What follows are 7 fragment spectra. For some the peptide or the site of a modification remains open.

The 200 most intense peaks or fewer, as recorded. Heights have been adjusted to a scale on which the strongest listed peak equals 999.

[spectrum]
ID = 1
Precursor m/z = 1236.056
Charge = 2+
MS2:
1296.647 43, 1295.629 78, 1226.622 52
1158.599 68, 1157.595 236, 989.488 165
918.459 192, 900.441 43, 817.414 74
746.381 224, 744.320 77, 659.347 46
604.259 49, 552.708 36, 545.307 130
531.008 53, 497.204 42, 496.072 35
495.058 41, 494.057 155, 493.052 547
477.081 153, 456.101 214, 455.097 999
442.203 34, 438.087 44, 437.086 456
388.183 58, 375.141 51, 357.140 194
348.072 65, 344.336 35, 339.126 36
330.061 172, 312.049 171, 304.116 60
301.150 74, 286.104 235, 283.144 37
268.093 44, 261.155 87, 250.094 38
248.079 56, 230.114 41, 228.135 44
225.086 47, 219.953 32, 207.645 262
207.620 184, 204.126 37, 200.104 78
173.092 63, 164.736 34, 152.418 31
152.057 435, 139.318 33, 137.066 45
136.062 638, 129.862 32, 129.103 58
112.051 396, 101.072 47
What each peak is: 261.155 -> y2 +NK, 545.307 -> y5 +GNL, 659.347 -> y6 +N, 746.381 -> y7 +S, 817.414 -> y8 +A, 918.459 -> y9 +T, 989.488 -> y10 +A, 1157.595 -> y12 +PA, 304.116 -> b3 +DST, 604.259 -> b6 +AQT, 129.103 -> y1-H2O, 900.441 -> y9-H2O, 1226.622 -> y13-H3PO4, 286.104 -> b3-H2O, 357.140 -> b4-H2O, 744.320 -> b8-H2O, 301.150 -> int(TAQ), 388.183 -> int(STAQ), 101.072 -> immonium Q, 1158.599 -> y12 M+1
Suggested sequence: DSTAQTSAQVASS(ph)PAATASNGNLNK (leaning); or DSTAQTSAQVAS(ph)SPAATASNGNLNK (doubtful)
Positional isomers that this scan does not fully resolve.
Taxon: Neurospora crassa; Measured neutral mass: 2470.097 Da

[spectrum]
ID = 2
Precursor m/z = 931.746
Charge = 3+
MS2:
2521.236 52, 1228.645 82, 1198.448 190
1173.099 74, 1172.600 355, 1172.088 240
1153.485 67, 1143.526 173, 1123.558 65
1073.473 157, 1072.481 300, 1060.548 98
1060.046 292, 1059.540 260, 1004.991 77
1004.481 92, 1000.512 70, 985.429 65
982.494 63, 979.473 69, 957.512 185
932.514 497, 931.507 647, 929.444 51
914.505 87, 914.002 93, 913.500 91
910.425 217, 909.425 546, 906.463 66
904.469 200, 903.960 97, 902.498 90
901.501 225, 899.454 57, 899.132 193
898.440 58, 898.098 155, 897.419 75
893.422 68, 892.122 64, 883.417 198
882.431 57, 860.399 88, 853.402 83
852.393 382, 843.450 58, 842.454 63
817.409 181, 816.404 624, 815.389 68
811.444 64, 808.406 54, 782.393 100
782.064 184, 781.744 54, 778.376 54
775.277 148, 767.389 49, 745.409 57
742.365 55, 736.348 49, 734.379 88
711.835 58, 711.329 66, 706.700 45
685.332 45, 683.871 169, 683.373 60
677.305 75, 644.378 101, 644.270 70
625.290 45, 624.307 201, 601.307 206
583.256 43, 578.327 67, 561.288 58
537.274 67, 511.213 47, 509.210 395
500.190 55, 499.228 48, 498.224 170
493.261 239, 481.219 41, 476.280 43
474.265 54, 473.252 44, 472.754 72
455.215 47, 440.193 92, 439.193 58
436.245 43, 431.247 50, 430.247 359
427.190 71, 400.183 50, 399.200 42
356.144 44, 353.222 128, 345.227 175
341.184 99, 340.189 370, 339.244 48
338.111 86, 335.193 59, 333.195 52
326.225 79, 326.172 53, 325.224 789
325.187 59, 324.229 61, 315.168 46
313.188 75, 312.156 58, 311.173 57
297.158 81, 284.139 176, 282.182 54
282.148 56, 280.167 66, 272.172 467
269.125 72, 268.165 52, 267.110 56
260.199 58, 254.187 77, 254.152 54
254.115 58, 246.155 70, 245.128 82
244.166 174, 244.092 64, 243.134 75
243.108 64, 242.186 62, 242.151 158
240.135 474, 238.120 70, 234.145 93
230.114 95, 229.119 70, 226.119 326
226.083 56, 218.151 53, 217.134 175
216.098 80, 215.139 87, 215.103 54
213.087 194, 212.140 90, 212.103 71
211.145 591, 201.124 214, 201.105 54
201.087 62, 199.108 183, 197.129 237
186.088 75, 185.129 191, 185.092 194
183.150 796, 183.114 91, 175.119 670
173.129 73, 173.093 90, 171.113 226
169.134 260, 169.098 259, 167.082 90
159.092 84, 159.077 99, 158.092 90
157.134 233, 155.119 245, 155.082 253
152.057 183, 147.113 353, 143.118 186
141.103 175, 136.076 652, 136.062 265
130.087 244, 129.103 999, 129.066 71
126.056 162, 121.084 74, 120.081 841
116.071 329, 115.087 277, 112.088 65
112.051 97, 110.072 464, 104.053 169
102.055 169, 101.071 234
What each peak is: 147.113 -> y1 +K, 234.145 -> y2 +S, 335.193 -> y3 +T, 436.245 -> y4 +T, 493.261 -> y5 +G, 624.307 -> y6 +M, 852.393 -> y8 +PM, 909.425 -> y9 +G, 455.215 -> y9²⁺, 1072.481 -> y10 +Y, 1143.526 -> y11 +A, 173.093 -> b2 +AT, 1198.448 -> b11, 129.103 -> y1-H2O, 130.087 -> y1-NH3, 159.092 -> y3-H2O²⁺, 155.082 -> b2-H2O, 269.125 -> b3-H2O, 399.200 -> b8-H3PO4²⁺, 985.429 -> b10-H3PO4, 102.055 -> immonium E, 104.053 -> immonium M, 136.076 -> immonium Y, 853.402 -> y8 M+1, 910.425 -> y9 M+1
Suggested sequence: ATNST(ph)PDKGMDPLEIAYGPMMGTTSK (leaning); or ATNS(ph)TPDKGMDPLEIAYGPMMGTTSK (doubtful)
Positional isomers that this scan does not fully resolve.
Taxon: Neurospora crassa; Measured neutral mass: 2792.216 Da

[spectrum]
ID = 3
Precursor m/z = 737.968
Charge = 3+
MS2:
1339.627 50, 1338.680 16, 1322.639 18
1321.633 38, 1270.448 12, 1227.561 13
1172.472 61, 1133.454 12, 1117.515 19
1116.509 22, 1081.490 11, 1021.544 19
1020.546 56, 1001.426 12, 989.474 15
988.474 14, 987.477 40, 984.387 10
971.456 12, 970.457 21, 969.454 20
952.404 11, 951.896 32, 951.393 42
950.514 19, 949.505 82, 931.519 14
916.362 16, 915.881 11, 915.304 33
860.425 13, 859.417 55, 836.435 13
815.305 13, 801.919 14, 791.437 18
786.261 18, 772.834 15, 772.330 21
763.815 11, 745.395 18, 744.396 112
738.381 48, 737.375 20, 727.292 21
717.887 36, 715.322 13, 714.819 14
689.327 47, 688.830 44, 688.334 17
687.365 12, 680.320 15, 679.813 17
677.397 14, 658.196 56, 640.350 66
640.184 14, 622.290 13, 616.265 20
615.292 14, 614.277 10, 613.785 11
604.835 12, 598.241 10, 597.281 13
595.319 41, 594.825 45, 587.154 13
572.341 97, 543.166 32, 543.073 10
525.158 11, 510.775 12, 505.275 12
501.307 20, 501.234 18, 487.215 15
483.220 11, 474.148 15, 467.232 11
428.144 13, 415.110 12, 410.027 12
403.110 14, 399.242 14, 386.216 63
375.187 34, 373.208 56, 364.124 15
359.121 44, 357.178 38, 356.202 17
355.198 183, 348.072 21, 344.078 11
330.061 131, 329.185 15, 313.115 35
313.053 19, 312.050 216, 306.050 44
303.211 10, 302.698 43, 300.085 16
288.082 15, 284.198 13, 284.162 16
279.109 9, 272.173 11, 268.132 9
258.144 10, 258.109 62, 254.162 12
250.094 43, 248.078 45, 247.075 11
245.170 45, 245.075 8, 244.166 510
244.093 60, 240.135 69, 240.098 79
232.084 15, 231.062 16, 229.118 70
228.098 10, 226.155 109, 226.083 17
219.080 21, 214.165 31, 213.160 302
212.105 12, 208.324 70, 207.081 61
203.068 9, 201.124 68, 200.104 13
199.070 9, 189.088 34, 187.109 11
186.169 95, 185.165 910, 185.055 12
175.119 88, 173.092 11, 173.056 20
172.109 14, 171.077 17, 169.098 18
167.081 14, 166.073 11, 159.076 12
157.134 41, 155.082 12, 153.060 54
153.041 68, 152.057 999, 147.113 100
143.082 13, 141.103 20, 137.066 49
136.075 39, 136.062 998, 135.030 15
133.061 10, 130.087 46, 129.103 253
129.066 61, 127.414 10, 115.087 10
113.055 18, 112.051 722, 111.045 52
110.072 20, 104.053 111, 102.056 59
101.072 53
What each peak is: 147.113 -> y1 +K, 244.166 -> y2 +P, 373.208 -> y3 +E, 187.109 -> y3²⁺, 501.307 -> y4 +K, 572.341 -> y5 +A, 687.365 -> y6 +D, 744.396 -> y7 +G, 859.417 -> y8 +D, 987.477 -> y9 +Q, 1116.509 -> y10 +E, 213.160 -> b2 +VI, 284.198 -> b3 +A, 129.103 -> y1-H2O, 130.087 -> y1-NH3, 226.155 -> y2-H2O, 355.198 -> y3-H2O, 970.457 -> y9-NH3, 1227.561 -> y11-NH3, 613.785 -> y11-H2O²⁺, 614.277 -> y11-NH3²⁺, 714.819 -> y13-H3PO4²⁺, 772.330 -> y14-H3PO4²⁺, 951.393 -> y18-H3PO4²⁺, 185.165 -> a2, 244.093 -> int(AGD), 288.082 -> int(GDD), 329.185 -> int(AKE), 357.178 -> int(IAGD), 359.121 -> int(AGDD), 403.110 -> int(GDDD), 101.072 -> immonium Q, 102.056 -> immonium E, 186.169 -> a2 M+1, 214.165 -> b2 M+1, 245.170 -> y2 M+1, 356.202 -> y3-H2O M+1, 715.322 -> y13-H3PO4²⁺ M+1, 745.395 -> y7 M+1, 772.834 -> y14-H3PO4²⁺ M+1, 860.425 -> y8 M+1, 951.896 -> y18-H3PO4²⁺ M+1, 952.404 -> y18-H3PO4²⁺ M+2, 971.456 -> y9-NH3 M+1, 988.474 -> y9 M+1, 989.474 -> y9 M+2, 1117.515 -> y10 M+1
Suggested sequence: VIAGDDDS(ph)DQEQDGDAKEPK (confident)
Molecular formula: C85H135N24O43P; Taxon: Neurospora crassa; Measured neutral mass: 2210.882 Da

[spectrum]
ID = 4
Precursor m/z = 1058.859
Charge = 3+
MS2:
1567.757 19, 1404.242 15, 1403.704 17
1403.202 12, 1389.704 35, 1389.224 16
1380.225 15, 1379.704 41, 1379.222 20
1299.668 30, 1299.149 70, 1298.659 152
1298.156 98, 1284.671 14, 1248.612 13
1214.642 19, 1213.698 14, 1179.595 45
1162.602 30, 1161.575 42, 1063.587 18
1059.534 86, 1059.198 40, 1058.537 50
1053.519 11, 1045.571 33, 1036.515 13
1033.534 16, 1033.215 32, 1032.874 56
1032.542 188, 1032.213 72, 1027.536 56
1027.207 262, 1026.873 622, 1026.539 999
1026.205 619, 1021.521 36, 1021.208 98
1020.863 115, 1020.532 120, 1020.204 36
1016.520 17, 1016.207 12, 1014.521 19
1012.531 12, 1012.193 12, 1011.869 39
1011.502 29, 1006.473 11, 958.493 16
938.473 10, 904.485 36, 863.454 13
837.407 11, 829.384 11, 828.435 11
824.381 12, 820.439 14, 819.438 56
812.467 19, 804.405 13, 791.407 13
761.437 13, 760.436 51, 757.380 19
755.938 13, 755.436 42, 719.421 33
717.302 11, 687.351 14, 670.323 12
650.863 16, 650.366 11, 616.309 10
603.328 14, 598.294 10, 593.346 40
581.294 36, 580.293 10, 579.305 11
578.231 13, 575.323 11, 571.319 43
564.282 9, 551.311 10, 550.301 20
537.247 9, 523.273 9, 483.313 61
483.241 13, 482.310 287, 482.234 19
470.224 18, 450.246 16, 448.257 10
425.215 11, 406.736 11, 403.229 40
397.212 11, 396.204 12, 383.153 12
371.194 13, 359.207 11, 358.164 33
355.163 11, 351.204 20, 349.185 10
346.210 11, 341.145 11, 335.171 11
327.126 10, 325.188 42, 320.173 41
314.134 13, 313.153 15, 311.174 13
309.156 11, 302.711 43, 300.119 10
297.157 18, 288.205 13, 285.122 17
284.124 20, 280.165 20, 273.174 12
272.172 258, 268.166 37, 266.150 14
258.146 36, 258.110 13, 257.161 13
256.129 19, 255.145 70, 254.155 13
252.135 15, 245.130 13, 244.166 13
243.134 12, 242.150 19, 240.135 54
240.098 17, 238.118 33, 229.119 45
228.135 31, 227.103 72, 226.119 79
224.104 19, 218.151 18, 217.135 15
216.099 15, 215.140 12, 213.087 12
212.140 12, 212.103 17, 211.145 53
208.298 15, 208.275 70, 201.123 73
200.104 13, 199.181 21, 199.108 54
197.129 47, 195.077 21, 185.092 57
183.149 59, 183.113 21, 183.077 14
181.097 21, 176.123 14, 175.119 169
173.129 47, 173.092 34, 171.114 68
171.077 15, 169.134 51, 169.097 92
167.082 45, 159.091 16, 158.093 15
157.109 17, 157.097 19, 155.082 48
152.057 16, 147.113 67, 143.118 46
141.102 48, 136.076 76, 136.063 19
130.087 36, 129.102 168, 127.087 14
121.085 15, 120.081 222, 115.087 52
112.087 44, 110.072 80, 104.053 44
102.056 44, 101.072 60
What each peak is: 175.119 -> y1 +R, 272.172 -> y2 +P, 482.310 -> y4 +PL, 1379.704 -> y26²⁺, 320.173 -> b2 +RY, 603.328 -> b5 +PSV, 791.407 -> b7 +ST, 396.204 -> b7²⁺, 904.485 -> b8 +I, 1032.542 -> b9 +Q, 1161.575 -> b10 +E, 581.294 -> b10²⁺, 1248.612 -> b11 +S, 1567.757 -> b14 +MTS, 1179.595 -> b22²⁺, 157.109 -> y1-H2O, 158.093 -> y1-NH3, 255.145 -> y2-NH3, 719.421 -> y7-H3PO4, 593.346 -> y12-H3PO4²⁺, 650.366 -> y13-H3PO4²⁺, 755.436 -> y15-H3PO4²⁺, 1379.222 -> y27-H3PO4²⁺, 1014.521 -> b9-H2O, 616.309 -> b11-NH3²⁺, 824.381 -> b15-NH3²⁺, 1021.521 -> b19-H2O²⁺, 1298.156 -> b25-H3PO4²⁺, 1403.202 -> b27-H3PO4²⁺, 1026.205 -> p-H3PO4³⁺, 141.102 -> int(PA-CO), 157.097 -> int(PS-CO), 167.082 -> int(PS-H2O), 169.097 -> int(PA), 183.149 -> int(PI-CO), 185.092 -> int(PS), 197.129 -> int(TI-H2O), 211.145 -> int(PI), 212.103 -> int(NP), 215.140 -> int(TI), 228.135 -> int(IN), 240.098 -> int(QE-H2O), 240.135 -> int(PAA), 242.150 -> int(IQ), 258.110 -> int(QE), 311.174 -> int(PAAA), 325.188 -> int(PIN), 371.194 -> int(IQE), 101.072 -> immonium Q, 102.056 -> immonium E, 104.053 -> immonium M, 112.087 -> immonium R-NH3, 136.076 -> immonium Y, 176.123 -> y1 M+1, 273.174 -> y2 M+1, 483.313 -> y4 M+1, 650.863 -> y13-H3PO4²⁺ M+1, 755.938 -> y15-H3PO4²⁺ M+1, 1026.539 -> p-H3PO4³⁺ M+1, 1026.873 -> p-H3PO4³⁺ M+2, 1027.207 -> p-H3PO4³⁺ M+3, 1298.659 -> b25-H3PO4²⁺ M+1, 1403.704 -> b27-H3PO4²⁺ M+1
Suggested sequence: RYPSVSTIQESMTSPINPAAARPAS(ph)PLPR (fairly confident)
Molecular formula: C134H221N40O45PS; Taxon: Neurospora crassa; Measured neutral mass: 3173.555 Da

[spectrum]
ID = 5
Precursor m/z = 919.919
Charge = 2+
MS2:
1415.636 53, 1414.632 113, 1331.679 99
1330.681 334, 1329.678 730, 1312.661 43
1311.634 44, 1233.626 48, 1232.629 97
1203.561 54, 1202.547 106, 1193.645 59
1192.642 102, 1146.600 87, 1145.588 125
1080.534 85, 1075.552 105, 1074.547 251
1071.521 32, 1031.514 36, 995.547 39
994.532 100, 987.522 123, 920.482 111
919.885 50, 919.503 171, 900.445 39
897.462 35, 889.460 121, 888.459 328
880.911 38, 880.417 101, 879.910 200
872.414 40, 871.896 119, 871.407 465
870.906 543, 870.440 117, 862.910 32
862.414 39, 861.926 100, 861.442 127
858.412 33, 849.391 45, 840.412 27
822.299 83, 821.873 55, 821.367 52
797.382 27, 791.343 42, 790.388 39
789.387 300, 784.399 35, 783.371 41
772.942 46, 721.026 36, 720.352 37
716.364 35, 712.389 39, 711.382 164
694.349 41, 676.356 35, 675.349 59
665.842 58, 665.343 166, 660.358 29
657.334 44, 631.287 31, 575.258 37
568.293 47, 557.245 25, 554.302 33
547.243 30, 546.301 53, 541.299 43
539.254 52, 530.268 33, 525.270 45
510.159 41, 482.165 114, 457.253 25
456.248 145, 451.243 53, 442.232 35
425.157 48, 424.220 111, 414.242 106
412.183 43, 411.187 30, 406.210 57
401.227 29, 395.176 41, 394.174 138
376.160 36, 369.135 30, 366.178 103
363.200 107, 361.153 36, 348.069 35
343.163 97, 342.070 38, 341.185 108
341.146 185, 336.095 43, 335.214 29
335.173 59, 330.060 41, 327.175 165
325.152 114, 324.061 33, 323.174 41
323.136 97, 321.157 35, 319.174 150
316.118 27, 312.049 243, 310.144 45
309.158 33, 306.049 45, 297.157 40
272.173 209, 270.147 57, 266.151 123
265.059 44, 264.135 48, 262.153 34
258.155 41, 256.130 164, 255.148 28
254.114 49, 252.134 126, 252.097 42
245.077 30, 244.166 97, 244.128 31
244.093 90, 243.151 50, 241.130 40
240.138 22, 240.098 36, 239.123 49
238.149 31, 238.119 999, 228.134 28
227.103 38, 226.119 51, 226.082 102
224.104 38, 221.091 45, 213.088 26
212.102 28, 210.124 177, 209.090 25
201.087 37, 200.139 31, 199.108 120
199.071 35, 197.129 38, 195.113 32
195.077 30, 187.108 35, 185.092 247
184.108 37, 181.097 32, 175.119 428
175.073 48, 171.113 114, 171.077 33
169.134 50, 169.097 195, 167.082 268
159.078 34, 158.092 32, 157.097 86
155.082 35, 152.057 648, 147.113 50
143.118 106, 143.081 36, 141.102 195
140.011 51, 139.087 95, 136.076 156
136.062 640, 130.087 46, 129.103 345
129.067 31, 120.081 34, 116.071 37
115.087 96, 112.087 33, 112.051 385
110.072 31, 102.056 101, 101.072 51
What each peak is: 175.119 -> y1 +R, 262.153 -> y2 +S, 319.174 -> y3 +G, 546.301 -> y5 +NI, 675.349 -> y6 +E, 789.387 -> y7 +N, 888.459 -> y8 +V, 987.522 -> y9 +V, 1074.547 -> y10 +S, 1145.588 -> y11 +A, 1232.629 -> y12 +S, 1329.678 -> y13 +P, 665.343 -> y13²⁺, 175.073 -> b2 +SS, 342.070 -> b3 +S(ph), 510.159 -> b5 +PA, 158.092 -> y1-NH3, 414.242 -> y4-H2O, 657.334 -> y6-H2O, 870.440 -> y8-H2O, 1312.661 -> y13-NH3, 244.093 -> b3-H3PO4, 324.061 -> b3-H2O, 341.146 -> b4-H3PO4, 412.183 -> b5-H3PO4, 482.165 -> a5, 238.119 -> int(APS-H2O), 256.130 -> int(APS), 266.151 -> int(PAP), 325.152 -> int(VNE-H2O), 336.095 -> int(S(ph)PA), 343.163 -> int(VNE), 424.220 -> int(PAPSA), 442.232 -> int(VVNE), 541.299 -> int(PSASVV), 102.056 -> immonium E, 112.087 -> immonium R-NH3, 239.123 -> int(APS-H2O) M+1, 665.842 -> y13²⁺ M+1, 676.356 -> y6 M+1, 790.388 -> y7 M+1, 889.460 -> y8 M+1, 1075.552 -> y10 M+1, 1146.600 -> y11 M+1, 1233.626 -> y12 M+1, 1330.681 -> y13 M+1, 1331.679 -> y13 M+2
Suggested sequence: SSS(ph)PAPSASVVNENIGSR (fairly confident)
Molecular formula: C71H120N23O32P; Taxon: Neurospora crassa; Measured neutral mass: 1837.823 Da

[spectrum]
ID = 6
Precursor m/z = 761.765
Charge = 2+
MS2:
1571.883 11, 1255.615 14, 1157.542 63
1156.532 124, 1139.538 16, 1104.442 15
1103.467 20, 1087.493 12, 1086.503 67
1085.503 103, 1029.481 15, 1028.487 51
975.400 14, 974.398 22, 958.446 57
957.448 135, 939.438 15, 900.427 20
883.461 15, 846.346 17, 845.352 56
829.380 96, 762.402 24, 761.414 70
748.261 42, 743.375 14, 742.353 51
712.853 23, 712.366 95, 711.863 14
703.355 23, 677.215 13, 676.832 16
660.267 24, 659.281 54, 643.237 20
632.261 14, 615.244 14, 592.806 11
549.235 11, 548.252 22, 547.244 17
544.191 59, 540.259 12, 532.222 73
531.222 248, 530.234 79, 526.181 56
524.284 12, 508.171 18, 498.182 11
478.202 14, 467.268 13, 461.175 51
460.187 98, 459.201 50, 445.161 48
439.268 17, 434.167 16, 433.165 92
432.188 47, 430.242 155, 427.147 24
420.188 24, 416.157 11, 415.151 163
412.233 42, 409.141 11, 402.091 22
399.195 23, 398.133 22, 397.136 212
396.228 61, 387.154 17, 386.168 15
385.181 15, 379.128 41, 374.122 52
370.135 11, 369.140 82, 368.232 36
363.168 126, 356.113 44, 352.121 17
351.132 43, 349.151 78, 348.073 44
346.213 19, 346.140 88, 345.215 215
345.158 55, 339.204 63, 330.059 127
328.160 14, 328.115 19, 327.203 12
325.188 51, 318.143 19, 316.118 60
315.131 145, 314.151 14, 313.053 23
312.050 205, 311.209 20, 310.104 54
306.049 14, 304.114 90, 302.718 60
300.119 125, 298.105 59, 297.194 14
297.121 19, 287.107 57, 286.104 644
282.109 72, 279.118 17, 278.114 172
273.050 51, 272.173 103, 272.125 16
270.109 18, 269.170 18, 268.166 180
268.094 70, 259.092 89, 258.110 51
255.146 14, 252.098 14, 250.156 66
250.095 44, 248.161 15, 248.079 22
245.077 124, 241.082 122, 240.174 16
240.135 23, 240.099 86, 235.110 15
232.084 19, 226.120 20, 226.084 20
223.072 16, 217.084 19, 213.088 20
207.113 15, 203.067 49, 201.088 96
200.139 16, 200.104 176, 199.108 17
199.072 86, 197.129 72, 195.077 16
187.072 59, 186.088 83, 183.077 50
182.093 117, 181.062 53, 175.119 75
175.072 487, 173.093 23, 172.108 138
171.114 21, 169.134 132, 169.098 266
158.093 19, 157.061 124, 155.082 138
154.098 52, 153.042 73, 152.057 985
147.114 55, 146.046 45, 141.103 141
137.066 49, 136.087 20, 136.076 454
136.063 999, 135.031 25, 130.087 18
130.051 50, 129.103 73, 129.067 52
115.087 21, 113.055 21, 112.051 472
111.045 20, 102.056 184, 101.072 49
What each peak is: 273.050 -> y2 +SS(ph), 402.091 -> y3 +E, 200.104 -> b2 +QA, 363.168 -> b3 +Y, 548.252 -> b5 +NA, 175.072 -> y2-H3PO4, 304.114 -> y3-H3PO4, 433.165 -> y4-H3PO4, 677.215 -> y6-H3PO4, 748.261 -> y7-H3PO4, 182.093 -> b2-H2O, 183.077 -> b2-NH3, 345.158 -> b3-H2O, 346.140 -> b3-NH3, 459.201 -> b4-H2O, 460.187 -> b4-NH3, 530.234 -> b5-H2O, 531.222 -> b5-NH3, 659.281 -> b6-H2O, 660.267 -> b6-NH3, 845.352 -> b8-H2O, 974.398 -> b9-H2O, 101.072 -> a1, 172.108 -> a2, 272.125 -> int(AEA), 297.121 -> int(NAE-H2O), 315.131 -> int(NAE), 349.151 -> int(AYN), 374.122 -> int(DEE), 386.168 -> int(NAEA), 387.154 -> int(AEAD), 420.188 -> int(AYNA), 102.056 -> immonium E, 136.076 -> immonium Y, 434.167 -> y4-H3PO4 M+1, 532.222 -> b5-NH3 M+1, 975.400 -> b9-H2O M+1
Suggested sequence: QAYNAEADEEESS(ph) (confident)
Molecular formula: C57H84N15O32P; Taxon: Neurospora crassa; Measured neutral mass: 1521.515 Da

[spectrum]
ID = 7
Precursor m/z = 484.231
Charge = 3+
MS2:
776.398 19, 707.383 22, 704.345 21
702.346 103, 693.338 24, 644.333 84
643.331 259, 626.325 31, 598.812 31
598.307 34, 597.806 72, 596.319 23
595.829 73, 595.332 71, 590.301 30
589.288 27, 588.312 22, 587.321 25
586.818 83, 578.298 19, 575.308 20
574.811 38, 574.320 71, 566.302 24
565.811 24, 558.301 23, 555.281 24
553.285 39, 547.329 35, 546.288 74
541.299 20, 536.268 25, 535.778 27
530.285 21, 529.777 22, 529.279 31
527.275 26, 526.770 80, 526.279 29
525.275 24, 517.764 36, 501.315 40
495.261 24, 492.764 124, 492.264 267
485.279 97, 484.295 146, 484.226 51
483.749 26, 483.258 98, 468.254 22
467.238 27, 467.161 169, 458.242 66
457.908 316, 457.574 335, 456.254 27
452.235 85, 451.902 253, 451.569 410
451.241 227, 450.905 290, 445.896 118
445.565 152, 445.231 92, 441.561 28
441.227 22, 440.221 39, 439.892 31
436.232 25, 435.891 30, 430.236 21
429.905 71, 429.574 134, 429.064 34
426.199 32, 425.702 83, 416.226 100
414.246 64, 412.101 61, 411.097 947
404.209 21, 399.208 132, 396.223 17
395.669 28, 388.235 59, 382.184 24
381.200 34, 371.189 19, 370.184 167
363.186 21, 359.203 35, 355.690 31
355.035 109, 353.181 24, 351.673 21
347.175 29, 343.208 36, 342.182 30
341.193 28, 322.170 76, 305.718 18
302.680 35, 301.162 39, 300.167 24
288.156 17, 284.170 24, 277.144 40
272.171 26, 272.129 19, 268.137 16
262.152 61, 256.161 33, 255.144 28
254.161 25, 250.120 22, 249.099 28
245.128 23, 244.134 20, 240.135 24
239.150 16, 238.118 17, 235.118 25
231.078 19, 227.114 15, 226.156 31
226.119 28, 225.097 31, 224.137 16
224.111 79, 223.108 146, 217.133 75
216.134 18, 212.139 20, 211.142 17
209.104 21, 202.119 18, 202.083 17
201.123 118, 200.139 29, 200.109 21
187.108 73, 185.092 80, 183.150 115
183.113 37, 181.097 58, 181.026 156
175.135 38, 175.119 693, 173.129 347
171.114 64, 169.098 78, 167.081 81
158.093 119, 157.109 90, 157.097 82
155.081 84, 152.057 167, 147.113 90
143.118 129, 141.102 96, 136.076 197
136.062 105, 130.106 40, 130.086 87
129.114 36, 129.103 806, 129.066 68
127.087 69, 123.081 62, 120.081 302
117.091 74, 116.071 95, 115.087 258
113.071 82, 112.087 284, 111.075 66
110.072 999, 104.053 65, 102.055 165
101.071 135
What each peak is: 175.119 -> y1 +R, 262.152 -> y2 +S, 399.208 -> y3 +H, 200.109 -> y3²⁺, 643.331 -> y5 +PF, 322.170 -> y5²⁺, 492.264 -> y8²⁺ +PSR, 301.162 -> b3 +GSR, 157.109 -> y1-H2O, 158.093 -> y1-NH3, 245.128 -> y2-NH3, 381.200 -> y3-H2O, 382.184 -> y3-NH3, 526.770 -> y9-H3PO4²⁺, 370.184 -> b4-H3PO4, 467.238 -> b5-H3PO4, 355.690 -> b7-H3PO4²⁺, 395.669 -> b7-H2O²⁺, 404.209 -> b8-H3PO4²⁺, 451.569 -> p-H3PO4³⁺, 484.226 -> p³⁺, 341.193 -> int(PSR), 110.072 -> immonium H, 112.087 -> immonium R-NH3, 120.081 -> immonium F, 129.114 -> immonium R, 111.075 -> immonium H M+1, 371.189 -> b4-H3PO4 M+1, 451.902 -> p-H3PO4³⁺ M+1, 452.235 -> p-H3PO4³⁺ M+2, 492.764 -> y8²⁺ M+1, 527.275 -> y9-H3PO4²⁺ M+1, 644.333 -> y5 M+1
Suggested sequence: GSRS(ph)PSRPFHSR (fairly confident)
Molecular formula: C57H92N23O20P; Taxon: Neurospora crassa; Measured neutral mass: 1449.671 Da

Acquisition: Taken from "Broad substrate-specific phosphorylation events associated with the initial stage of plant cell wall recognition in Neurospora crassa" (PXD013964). Sample origin: Neurospora crassa. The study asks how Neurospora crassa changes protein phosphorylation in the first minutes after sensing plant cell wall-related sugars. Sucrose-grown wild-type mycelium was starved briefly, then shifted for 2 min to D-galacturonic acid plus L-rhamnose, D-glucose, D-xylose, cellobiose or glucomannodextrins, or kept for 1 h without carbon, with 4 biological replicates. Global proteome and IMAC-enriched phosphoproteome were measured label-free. The digestion used trypsin. Recorded on Q Exactive.